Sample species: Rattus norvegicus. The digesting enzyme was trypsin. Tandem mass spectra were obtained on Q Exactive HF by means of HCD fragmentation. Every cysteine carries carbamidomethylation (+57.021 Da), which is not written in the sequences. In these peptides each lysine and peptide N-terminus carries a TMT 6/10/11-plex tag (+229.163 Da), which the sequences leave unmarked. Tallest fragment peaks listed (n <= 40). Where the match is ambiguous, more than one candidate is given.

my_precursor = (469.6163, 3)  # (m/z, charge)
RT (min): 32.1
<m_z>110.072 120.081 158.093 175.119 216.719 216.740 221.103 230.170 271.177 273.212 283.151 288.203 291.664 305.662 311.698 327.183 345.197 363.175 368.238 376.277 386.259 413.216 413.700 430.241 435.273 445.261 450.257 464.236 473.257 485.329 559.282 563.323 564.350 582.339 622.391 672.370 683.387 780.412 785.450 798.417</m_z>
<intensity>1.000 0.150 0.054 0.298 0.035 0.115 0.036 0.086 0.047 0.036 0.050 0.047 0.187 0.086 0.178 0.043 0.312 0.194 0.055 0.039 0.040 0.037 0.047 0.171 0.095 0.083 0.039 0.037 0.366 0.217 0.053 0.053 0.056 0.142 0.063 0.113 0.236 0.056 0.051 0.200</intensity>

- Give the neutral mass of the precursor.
  Take the m/z, subtract 1.00728, multiply what remains by 3, and you get 1405.827 Da.

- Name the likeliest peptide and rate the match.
  VGVHLLEPGTR
Est. probability: 0.99

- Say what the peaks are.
  y1: 175.119
y4: 430.241
y5: 559.282
y6: 672.370
y7: 785.450
b2: 386.259
b3: 485.329
b4: 622.391
b4 2+: 311.698
b5 2+: 368.238
y1-NH3: 158.093
y4-NH3: 413.216
imm H: 110.072
whole tag: 230.170
Probable co-eluting peptide: DQHDTFFLR/3 at m/z 469.91, with y2 288.203, y3 435.273, b2 473.257, y4 582.339, y5 683.387, y6 798.417